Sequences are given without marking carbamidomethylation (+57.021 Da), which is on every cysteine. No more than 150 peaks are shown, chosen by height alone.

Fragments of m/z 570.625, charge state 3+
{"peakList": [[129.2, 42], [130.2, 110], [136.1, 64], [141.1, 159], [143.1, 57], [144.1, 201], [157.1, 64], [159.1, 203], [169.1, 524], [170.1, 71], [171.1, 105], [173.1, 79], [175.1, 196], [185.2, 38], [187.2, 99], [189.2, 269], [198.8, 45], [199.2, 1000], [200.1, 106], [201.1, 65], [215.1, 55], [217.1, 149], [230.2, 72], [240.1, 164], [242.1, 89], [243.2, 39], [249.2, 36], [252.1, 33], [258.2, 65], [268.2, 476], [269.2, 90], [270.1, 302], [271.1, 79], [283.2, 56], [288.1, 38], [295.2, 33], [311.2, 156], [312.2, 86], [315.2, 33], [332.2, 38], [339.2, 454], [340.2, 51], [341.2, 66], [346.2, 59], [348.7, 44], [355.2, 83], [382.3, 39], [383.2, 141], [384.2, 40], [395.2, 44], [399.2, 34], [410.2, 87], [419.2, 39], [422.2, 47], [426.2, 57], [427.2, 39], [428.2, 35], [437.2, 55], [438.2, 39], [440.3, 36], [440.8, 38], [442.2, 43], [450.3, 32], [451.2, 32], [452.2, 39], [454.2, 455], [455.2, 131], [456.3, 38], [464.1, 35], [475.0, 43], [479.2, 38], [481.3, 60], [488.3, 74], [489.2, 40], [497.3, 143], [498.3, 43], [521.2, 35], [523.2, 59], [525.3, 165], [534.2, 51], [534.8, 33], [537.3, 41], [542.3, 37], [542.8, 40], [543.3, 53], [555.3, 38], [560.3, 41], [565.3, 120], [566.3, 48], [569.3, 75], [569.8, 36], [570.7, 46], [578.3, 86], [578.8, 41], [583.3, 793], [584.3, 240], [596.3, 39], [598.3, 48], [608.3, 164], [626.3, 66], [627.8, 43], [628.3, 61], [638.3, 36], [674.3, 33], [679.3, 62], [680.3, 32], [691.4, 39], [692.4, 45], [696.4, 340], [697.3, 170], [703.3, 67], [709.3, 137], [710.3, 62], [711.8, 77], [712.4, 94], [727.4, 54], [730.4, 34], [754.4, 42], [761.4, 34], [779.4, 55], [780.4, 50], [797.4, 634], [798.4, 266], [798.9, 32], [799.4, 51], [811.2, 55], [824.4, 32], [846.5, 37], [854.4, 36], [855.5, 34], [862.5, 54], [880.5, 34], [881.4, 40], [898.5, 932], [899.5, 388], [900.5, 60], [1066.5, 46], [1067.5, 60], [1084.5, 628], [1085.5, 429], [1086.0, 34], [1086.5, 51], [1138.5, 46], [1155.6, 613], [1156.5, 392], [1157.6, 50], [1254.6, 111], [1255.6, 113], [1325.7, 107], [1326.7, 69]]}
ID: DTAPAVAWTTIEAAHR
Estimated confidence: secure
Mods: none | Chemical formula: C75H116N22O24 | Monoisotopic mass: 1708.8533 Da | From protein: Mannose-1-phosphate guanylyltransferase (GDP) (Tery_1856, Q114G2) | Location: 86-101 | Organism: Trichodesmium erythraeum | Measured neutral mass: 1708.853 Da
Interpreted peaks:
m/z 175.1: y1
m/z 312.2: y2
m/z 383.2: y3
m/z 454.2: y4
m/z 583.3: y5
m/z 696.4: y6
m/z 797.4: y7
m/z 898.5: y8
m/z 1084.5: y9
m/z 542.8: y9²⁺
m/z 1155.6: y10
m/z 578.3: y10²⁺
m/z 1254.6: y11
m/z 627.8: y11²⁺
m/z 1325.7: y12
m/z 712.4: y13²⁺
m/z 217.1: b2
m/z 288.1: b3
m/z 555.3: b6
m/z 626.3: b7
m/z 779.4: y7-H2O
m/z 199.2: b2-H2O
m/z 270.1: b3-H2O
m/z 608.3: b7-H2O
m/z 189.2: a2
m/z 159.1: immonium W
m/z 384.2: y3+i
m/z 455.2: y4+i
m/z 584.3: y5+i
m/z 697.3: y6+i
m/z 798.4: y7+i
m/z 899.5: y8+i
m/z 1085.5: y9+i
m/z 1156.5: y10+i
m/z 1326.7: y12+i

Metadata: The sample material stems from Trichodesmium erythraeum IMS101. Trichodesmium erythraeum IMS101 was grown under replete, iron-limited, phosphorus-limited and Fe/P co-limited conditions. Cell lines had been selected under 380 or 750 ppm CO2 for about 7 years. The study compares label-free proteomes across nutrient and CO2 treatments with three biological replicates each. Experimental condition: strain: IMS101. The peptides result from digestion with trypsin. Instrument | Orbitrap Fusion. Fragment m/z values are accurate only to about 0.5.